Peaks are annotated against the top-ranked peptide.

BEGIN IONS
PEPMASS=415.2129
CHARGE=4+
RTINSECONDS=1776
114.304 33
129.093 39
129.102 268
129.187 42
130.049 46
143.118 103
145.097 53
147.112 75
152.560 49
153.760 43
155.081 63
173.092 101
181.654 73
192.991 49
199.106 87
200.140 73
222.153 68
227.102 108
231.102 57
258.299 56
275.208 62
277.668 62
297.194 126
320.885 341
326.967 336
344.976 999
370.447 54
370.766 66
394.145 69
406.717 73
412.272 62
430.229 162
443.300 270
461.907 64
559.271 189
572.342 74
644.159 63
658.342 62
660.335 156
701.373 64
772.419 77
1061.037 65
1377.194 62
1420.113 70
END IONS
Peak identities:
- 147.11: y1 +K
- 275.21: y2 +K
- 443.30: y4 +PA
- 222.15: y4^2
- 572.34: y5 +E
- 701.37: y6 +E
- 772.42: y7 +A
- 430.23: b4
- 559.27: b5 +E
- 129.10: y1-H2O
- 277.67: y5-H2O^2
- 297.19: int(PAK)
Possible sequences:
  KTEAEPETAEEPAKK (secure, 99%)
Modified residues: none; Theoretical neutral mass: 1656.8206 Da; Precursor error: +1.1 ppm; Cleavages seen: 8 of 14; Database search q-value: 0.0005

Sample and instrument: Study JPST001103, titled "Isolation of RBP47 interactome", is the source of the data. Sample species: Arabidopsis thaliana. Experimental condition: material: leaf; extract: anti-GFP immunoprecipitate, on-bead tryptic digest. Digest: trypsin. Instrument of acquisition: LTQ Orbitrap.